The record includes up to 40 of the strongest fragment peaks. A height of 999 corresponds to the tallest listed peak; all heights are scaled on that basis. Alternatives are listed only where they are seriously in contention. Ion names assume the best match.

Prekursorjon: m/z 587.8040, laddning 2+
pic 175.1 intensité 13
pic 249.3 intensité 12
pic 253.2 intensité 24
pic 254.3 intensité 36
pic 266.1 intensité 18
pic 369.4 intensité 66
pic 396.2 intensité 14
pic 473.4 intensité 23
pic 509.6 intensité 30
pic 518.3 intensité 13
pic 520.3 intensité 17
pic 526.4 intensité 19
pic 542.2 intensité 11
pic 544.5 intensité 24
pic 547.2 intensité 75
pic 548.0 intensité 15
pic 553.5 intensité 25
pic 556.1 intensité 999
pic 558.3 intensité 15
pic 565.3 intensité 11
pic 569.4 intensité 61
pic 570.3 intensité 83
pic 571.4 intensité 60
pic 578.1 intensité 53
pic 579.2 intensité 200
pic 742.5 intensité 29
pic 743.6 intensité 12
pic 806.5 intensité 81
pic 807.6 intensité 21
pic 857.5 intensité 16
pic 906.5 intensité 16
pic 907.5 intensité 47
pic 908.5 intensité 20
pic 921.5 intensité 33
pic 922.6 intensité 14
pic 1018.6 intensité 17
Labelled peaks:
y7: 806.5
y8: 921.5
b2: 254.3
b3: 369.4
b5: 570.3
y7 iso1: 807.6
y8 iso1: 922.6
ID: RPDNSIGM[Oxidation]IR
P(correct): 99%
PTMs: oxidation on M8 | Elemental formula: C47H83N17O16S | Error: +0.9 ppm | Matched intensity: 15% | Cleavages seen: 3 of 9 | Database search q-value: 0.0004 | Residues the ladder does not order: R1-P2, N4-S5, I6-R10

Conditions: The sample derives from Magallana gigas. Peptides were produced with trypsin as the protease. Tandem mass spectra were obtained by CID. The fragment scans are low resolution (about ±0.5 m/z).